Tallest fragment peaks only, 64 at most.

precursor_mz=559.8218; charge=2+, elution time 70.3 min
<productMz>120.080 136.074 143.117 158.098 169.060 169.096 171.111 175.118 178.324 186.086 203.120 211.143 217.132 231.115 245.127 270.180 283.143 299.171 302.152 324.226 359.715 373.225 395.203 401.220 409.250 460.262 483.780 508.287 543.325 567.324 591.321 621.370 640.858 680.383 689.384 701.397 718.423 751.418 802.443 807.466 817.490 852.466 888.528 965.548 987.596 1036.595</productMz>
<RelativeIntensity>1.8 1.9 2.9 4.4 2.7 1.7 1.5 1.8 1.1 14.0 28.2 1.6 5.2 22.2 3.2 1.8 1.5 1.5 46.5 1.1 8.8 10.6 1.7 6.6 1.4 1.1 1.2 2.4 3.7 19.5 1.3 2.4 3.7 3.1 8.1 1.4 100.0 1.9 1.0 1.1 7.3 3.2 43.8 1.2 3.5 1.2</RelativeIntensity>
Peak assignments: {"136.074": "Imm-Y", "143.117": "internal-VA-CO", "171.111": "internal-VA", "175.118": "y1", "203.120": "a2", "211.143": "internal-PL", "231.115": "b2", "270.180": "internal-VAV", "302.152": "b3", "324.226": "internal-PLI", "359.715": "y6 2+", "373.225": "a4", "395.203": "y3", "401.220": "b4", "409.250": "y7 2+", "508.287": "y4", "621.370": "y5", "701.397": "y6-NH3", "718.423": "y6", "817.490": "y7", "888.528": "y8", "987.596": "y9"}
Rank 1: MVAVPLIYGR
Probability: 99%
Chemical formula: C52H87N13O12S; Share of listed intensity explained: 77%; Bonds covered: 8 of 9; Measured neutral mass: 1117.629 Da; Termini: one end was not made by the enzyme

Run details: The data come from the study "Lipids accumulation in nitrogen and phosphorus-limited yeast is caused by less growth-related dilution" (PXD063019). Species in the dataset: Yarrowia lipolytica and Rhodotorula toruloides. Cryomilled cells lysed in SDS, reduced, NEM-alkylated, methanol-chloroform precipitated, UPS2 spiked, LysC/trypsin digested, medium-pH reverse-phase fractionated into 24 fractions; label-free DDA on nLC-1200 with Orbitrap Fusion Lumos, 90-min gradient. Sample conditions: strain: IFO0880; material: cells; method: label-free data-dependent acquisition, Orbitrap Fusion Lumos. Protein digestion was performed with trypsin. How were the ions fragmented? By HCD.